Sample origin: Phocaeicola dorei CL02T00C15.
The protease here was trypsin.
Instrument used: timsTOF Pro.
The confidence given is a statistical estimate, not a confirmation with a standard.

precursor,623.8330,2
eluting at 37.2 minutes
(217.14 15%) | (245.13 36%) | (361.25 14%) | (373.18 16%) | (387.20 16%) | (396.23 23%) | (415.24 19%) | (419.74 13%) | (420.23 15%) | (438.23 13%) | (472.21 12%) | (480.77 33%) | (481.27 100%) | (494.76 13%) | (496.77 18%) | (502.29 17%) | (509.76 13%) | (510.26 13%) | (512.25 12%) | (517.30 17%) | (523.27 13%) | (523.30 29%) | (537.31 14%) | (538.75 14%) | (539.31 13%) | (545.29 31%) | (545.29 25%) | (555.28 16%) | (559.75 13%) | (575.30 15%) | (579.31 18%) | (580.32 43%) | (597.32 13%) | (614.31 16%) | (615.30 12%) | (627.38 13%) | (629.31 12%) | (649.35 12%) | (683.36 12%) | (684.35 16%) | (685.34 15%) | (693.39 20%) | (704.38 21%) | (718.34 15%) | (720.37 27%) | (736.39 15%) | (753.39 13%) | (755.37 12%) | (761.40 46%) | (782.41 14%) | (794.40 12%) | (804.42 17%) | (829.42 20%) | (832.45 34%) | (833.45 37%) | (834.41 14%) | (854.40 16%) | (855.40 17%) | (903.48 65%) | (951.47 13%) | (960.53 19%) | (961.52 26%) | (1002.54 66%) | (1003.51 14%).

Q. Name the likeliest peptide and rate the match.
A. MIVAAGEDVITK, probability 90%

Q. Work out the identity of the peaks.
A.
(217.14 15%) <a2> | (245.13 36%) <b2> | (361.25 14%) <y3> | (373.18 16%) <?> | (387.20 16%) <?> | (396.23 23%) <?> | (415.24 19%) <b4> | (419.74 13%) <?> | (420.23 15%) <?> | (438.23 13%) <?> | (472.21 12%) <?> | (480.77 33%) <?> | (481.27 100%) <?> | (494.76 13%) <?> | (496.77 18%) <?> | (502.29 17%) <?> | (509.76 13%) <?> | (510.26 13%) <?> | (512.25 12%) <?> | (517.30 17%) <?> | (523.27 13%) <?> | (523.30 29%) <?> | (537.31 14%) <?> | (538.75 14%) <?> | (539.31 13%) <?> | (545.29 31%) <?> | (545.29 25%) <?> | (555.28 16%) <?> | (559.75 13%) <?> | (575.30 15%) <?> | (579.31 18%) <?> | (580.32 43%) <?> | (597.32 13%) <?> | (614.31 16%) <?> | (615.30 12%) <?> | (627.38 13%) <?> | (629.31 12%) <?> | (649.35 12%) <?> | (683.36 12%) <?> | (684.35 16%) <?> | (685.34 15%) <?> | (693.39 20%) <?> | (704.38 21%) <y6> | (718.34 15%) <?> | (720.37 27%) <?> | (736.39 15%) <?> | (753.39 13%) <?> | (755.37 12%) <?> | (761.40 46%) <y7> | (782.41 14%) <?> | (794.40 12%) <?> | (804.42 17%) <?> | (829.42 20%) <?> | (832.45 34%) <y8> | (833.45 37%) <y8+i> | (834.41 14%) <?> | (854.40 16%) <?> | (855.40 17%) <?> | (903.48 65%) <y9> | (951.47 13%) <?> | (960.53 19%) <?> | (961.52 26%) <?> | (1002.54 66%) <y10> | (1003.51 14%) <?>.